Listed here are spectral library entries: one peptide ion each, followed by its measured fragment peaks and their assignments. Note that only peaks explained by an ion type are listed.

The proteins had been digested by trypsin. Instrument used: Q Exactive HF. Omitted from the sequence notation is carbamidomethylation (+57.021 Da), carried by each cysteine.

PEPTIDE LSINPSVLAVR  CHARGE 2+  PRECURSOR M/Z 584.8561
173.13 0.17 "a2"
175.12 0.09 "y1"
183.11 0.08 "b2-H2O"
185.09 0.02 "internal PS"
200.14 0.03 "internal IN-CO"
201.12 0.21 "b2"
228.13 0.11 "internal IN"
274.19 0.03 "y2"
284.16 0.02 "internal PSV"
296.20 0.13 "b3-H2O"
297.16 0.02 "internal SIN-H2O"
315.17 0.09 "internal SIN"
345.22 0.06 "y3"
371.23 0.17 "y7++"
397.24 0.01 "internal PSVL"
411.23 0.07 "b4-NH3"
419.25 0.02 "y8-H2O++"
428.25 0.07 "b4"
458.31 0.10 "y4"
468.28 0.01 "internal PSVLA"
557.38 0.06 "y5"
644.41 0.11 "y6"
723.45 0.02 "y7-H2O"
724.44 0.02 "y7-NH3"
741.46 1.00 "y7"
838.48 0.02 "y8-NH3"
855.50 0.52 "y8"
968.59 0.07 "y9"
1055.62 0.08 "y10"
Estimated probability: 99%

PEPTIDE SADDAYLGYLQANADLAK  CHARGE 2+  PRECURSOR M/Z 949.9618
129.10 0.08 "y1-H2O"
136.08 0.26 "immonium Y"
147.11 0.07 "y1"
159.08 0.19 "b2"
218.15 0.07 "y2"
231.06 0.04 "internal DD"
274.10 0.15 "b3"
302.10 0.26 "internal ADD"
331.23 0.07 "y3"
350.13 0.15 "internal DAY"
371.12 0.25 "b4-H2O"
389.13 0.22 "b4"
442.16 0.41 "b5-H2O"
446.26 0.06 "y4"
460.17 0.34 "b5"
465.16 0.05 "internal DDAY"
517.30 0.09 "y5"
595.23 0.05 "a6"
605.22 0.20 "b6-H2O"
623.23 0.23 "b6"
631.34 0.17 "y6"
702.38 0.26 "y7"
718.30 0.05 "b7-H2O"
813.41 0.19 "y15++"
830.44 0.24 "y8"
943.52 0.39 "y9"
1106.58 0.30 "y10"
1163.60 1.00 "y11"
1276.69 0.62 "y12"
1439.75 0.26 "y13"
Estimated probability: 99%

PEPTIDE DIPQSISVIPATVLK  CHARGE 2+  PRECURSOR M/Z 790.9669
129.10 0.32 "y1-H2O"
130.09 0.06 "y1-NH3"
147.11 0.20 "y1"
201.12 0.42 "a2"
229.12 0.27 "b2"
252.13 0.15 "internal PAT-H2O"
260.20 0.20 "y2"
270.14 0.06 "internal PAT"
295.14 0.35 "internal PQS-H2O"
313.15 0.53 "internal PQS"
326.17 0.06 "b3"
369.21 0.13 "internal PATV"
426.23 0.14 "internal IPQS"
482.30 0.14 "internal PATVL"
523.25 0.08 "b5-H2O"
628.40 1.00 "y6"
667.91 0.24 "y13-H2O++"
668.40 0.23 "y13-NH3++"
676.91 0.76 "y13++"
741.48 0.33 "y7"
840.45 0.25 "b8"
840.55 0.20 "y8"
927.59 0.79 "y9"
1040.67 0.29 "y10"
1127.70 0.74 "y11"
Estimated probability: 99%

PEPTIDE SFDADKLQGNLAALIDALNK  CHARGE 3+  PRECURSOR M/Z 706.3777
101.07 0.03 "immonium Q"
120.08 0.31 "immonium F"
129.10 0.25 "y1-H2O"
130.09 0.02 "y1-NH3"
143.08 0.02 "internal AA"
147.11 0.09 "y1"
157.13 0.04 "internal LA-CO"
172.07 0.03 "internal GN"
185.13 0.08 "internal LA"
199.18 0.03 "internal LI-CO"
207.11 1.00 "a2"
227.18 0.03 "internal LI"
235.11 0.30 "b2"
244.13 0.10 "y2-NH3"
256.17 0.08 "internal LAA"
261.16 0.21 "y2"
263.10 0.03 "internal FD"
300.16 0.11 "internal IDA"
342.20 0.03 "internal LID"
350.13 0.15 "b3"
369.25 0.11 "internal LAAL"
374.24 0.11 "y3"
413.24 0.08 "internal ALID"
445.28 0.19 "y4"
530.24 0.04 "b10-NH3++"
536.20 0.04 "b5"
538.75 0.03 "b10++"
543.28 0.04 "y5-NH3"
560.30 0.29 "y5"
586.78 0.02 "b11-NH3++"
595.30 0.19 "b11++"
664.30 0.03 "b6"
673.39 0.34 "y6"
777.38 0.03 "b7"
786.47 0.30 "y7"
857.51 0.46 "y8"
928.55 0.31 "y9"
942.02 0.08 "y18++"
1059.47 0.04 "b10-NH3"
1076.50 0.15 "b10"
1189.58 0.03 "b11"
1212.69 0.04 "y12"
Estimated probability: 99%